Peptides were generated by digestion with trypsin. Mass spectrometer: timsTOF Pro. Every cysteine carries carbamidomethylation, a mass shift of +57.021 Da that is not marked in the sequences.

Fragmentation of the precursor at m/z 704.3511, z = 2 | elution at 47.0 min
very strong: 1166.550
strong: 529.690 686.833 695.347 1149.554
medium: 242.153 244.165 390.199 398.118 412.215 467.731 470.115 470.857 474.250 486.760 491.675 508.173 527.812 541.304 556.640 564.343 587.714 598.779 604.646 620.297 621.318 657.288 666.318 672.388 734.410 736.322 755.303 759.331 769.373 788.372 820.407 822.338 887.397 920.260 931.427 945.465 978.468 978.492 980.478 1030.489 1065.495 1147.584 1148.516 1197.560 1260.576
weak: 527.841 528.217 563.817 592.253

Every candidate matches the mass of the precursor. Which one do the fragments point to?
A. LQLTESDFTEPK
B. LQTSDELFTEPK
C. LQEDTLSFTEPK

Option B, LQTSDELFTEPK.

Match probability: 99%
Matched peaks: b2 = 242.153, y2 = 244.165, internal ELF = 390.199, b4-H2O = 412.215, y4 = 474.250, b5-NH3 = 528.217, y5 = 621.318, precursor-H2O^2 = 695.347, y6 = 734.410, b7-H2O = 769.373, y8 = 978.468, y9 = 1065.495, y10-H2O = 1148.516, y10 = 1166.550